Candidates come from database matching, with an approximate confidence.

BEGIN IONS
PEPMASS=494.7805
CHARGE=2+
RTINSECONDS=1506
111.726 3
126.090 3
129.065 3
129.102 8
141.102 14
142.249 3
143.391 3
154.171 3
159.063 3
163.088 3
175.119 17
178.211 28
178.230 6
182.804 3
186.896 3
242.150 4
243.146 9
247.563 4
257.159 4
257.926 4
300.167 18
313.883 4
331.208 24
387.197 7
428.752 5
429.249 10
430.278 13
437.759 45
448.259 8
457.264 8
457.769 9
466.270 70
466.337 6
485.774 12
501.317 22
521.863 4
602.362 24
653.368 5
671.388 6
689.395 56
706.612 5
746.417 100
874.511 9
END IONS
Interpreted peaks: 175.119 y1+, 257.159 y2-NH3+, 300.167 b2+, 331.208 y3+, 387.197 b3+, 430.278 y4+, 485.774 precursor-H2O++, 501.317 y5+, 602.362 y6+, 671.388 y7-H2O+, 689.395 y7+, 746.417 y8+
Possible sequences:
#1 K[GG]GSTAVGVR (firm, 99%)
Mods: a diglycine remnant of ubiquitin on K1
Elemental formula: C40H73N15O14
Precursor error: +0.3 ppm
Intensity explained: 51%
Source protein: Proteasome subunit alpha type-7 (PSMA7, O14818)
Protein positions: 28-36
Organism: Homo sapiens
Observed mass: 987.546 Da
Residues whose order the peaks leave open: G7-V8

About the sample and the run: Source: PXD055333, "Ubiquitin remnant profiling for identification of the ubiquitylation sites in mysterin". Sample organism: Homo sapiens. For digestion, trypsin was used. Instrument and fragmentation method: Orbitrap Fusion Lumos, HCD.